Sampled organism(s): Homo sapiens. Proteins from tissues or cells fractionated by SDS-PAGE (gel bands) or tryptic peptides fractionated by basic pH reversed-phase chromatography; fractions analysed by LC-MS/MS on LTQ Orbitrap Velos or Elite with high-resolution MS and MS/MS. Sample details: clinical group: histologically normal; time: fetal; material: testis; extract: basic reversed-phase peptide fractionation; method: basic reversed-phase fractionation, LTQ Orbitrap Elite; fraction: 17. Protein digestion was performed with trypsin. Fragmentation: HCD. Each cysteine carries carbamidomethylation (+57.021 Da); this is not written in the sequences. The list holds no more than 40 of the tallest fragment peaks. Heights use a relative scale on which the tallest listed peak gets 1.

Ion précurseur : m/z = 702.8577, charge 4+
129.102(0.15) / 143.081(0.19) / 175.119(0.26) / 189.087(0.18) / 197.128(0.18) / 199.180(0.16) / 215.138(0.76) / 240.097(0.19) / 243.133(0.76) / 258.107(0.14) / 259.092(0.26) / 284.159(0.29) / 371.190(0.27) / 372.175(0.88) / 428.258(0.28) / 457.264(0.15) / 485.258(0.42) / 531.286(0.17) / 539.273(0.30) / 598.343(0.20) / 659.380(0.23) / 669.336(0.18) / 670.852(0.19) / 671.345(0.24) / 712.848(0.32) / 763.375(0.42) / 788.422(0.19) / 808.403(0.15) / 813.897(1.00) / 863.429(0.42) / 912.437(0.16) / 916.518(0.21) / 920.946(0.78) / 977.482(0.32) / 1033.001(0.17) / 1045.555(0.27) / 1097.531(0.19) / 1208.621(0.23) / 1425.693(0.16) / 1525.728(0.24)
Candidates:
  IQ(deam)EIIEQLDVTTSEYEKEKLNER | firm, 99%
Calculated mass: 2807.4076 Da; Explained intensity: 81%; Cleavages seen: 18 of 22; Protein match: 60 kDa heat shock protein, mitochondrial (HSPD1, P10809); Taxon: Homo sapiens; Precursor neutral mass: 2807.402 Da; Stretches of unproven order: I1-Q2, E6-Q7, L20-E22
Peak identities:
175.12	y1
531.29	y4
659.38	y5
788.42	y6
916.52	y7
1045.56	y8
1208.62	y9
669.34	y10 2+
712.85	y11 2+
1525.73	y12
763.38	y12 2+
813.90	y13 2+
863.43	y14 2+
920.95	y15 2+
977.48	y16 2+
243.13	b2
372.18	b3
485.26	b4
598.34	b5
912.44	y15-NH3 2+
1033.00	y17-NH3 2+
1097.53	y18-NH3 2+
215.14	a2
457.26	a4
189.09	int. TS
240.10	int. EQ-H2O
258.11	int. EQ
259.09	int. Q(deam)E
371.19	int. IEQ